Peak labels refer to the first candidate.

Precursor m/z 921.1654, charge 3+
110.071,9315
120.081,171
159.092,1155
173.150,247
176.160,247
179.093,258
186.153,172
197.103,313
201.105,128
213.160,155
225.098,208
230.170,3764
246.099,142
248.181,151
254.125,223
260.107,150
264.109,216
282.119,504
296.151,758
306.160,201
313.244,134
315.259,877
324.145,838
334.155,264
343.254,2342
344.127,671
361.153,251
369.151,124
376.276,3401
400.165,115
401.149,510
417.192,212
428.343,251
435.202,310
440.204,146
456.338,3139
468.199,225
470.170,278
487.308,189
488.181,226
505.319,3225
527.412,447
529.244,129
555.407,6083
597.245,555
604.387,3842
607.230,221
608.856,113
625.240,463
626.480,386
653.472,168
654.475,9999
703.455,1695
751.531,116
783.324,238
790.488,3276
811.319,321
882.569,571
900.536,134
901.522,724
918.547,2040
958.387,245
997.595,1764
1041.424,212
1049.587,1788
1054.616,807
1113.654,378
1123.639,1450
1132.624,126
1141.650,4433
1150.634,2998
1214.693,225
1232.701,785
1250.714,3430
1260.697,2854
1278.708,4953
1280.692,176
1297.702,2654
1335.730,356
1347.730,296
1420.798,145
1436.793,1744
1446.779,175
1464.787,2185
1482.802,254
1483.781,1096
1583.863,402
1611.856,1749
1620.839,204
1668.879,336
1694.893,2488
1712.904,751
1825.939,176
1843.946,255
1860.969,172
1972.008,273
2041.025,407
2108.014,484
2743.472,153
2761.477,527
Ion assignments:
* 376.276 = y1 +K[TMT6plex]
* 505.319 = y2 +E
* 604.387 = y3 +V
* 703.455 = y4 +V
* 790.488 = y5 +S
* 918.547 = y6 +Q
* 1049.587 = y7 +M
* 1150.634 = y8 +T
* 1297.702 = y9 +F
* 1483.781 = y10 +W
* 1620.839 = y11 +H
* 2108.014 = y16
* 343.254 = b1 +[TMT6plex]-L
* 456.338 = b2 +L
* 555.407 = b3 +V
* 654.475 = b4 +V
* 751.531 = b5 +P
* 882.569 = b6 +M
* 997.595 = b7 +D
* 1054.616 = b8 +G
* 1141.650 = b9 +S
* 1278.708 = b10 +H
* 1464.787 = b11 +W
* 1611.856 = b12 +F
* 1712.904 = b13 +T
* 1843.946 = b14 +M
* 1972.008 = b15 +Q
* 487.308 = y2-18
* 900.536 = y6-18
* 901.522 = y6-17
* 1132.624 = y8-18
* 1123.639 = b9-18
* 1260.697 = b10-18
* 1446.779 = b11-18
* 1694.893 = b13-18
* 1825.939 = b14-18
* 2041.025 = b16-18
* 315.259 = a1
* 428.343 = a2
* 527.412 = a3
* 626.480 = a4
* 1113.654 = a9
* 1250.714 = a10
* 1436.793 = a11
* 1583.863 = a12
* 2761.477 = precursor
* 197.103 = int SH-28
* 213.160 = int LV
* 225.098 = int SH
* 260.107 = int MQ
* 264.109 = int GSH-18
* 282.119 = int GSH
* 296.151 = int HW-28
* 306.160 = int WF-28
* 324.145 = int HW
* 334.155 = int WF
* 344.127 = int PMD
* 361.153 = int TMQ
* 401.149 = int PMDG
* 417.192 = int WFT-18
* 435.202 = int WFT
* 468.199 = int GSHW
* 488.181 = int PMDGS
* 625.240 = int PMDGSH
* 110.071 = immonium H
* 120.081 = immonium F
* 159.092 = immonium W
* 230.170 = whole tag
Ranking: {"[TMT6plex]-LLVVPMDGSHWFTMQSVVEK[TMT6plex]": "99%"}
PTMs: a TMT 6/10/11-plex tag on the N-terminus and a TMT 6/10/11-plex tag on K20 | Error: -0.2 ppm | Cleavages seen: 19 of 19 | Measured neutral mass: 2760.474 Da | Order not fixed by the main ion series: none

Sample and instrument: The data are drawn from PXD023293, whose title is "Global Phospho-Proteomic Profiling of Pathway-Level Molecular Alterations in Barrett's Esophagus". Sample: Homo sapiens. Experimental condition: material: esophageal biopsy; multiplexed: Barrett's esophagus, paired adjacent normal and non-Barrett's control biopsies. The peptides come from proteins digested with trypsin. Source instrument: Q Exactive HF-X. Where isotope peaks gave a fragment's charge, it was converted to its singly charged m/z.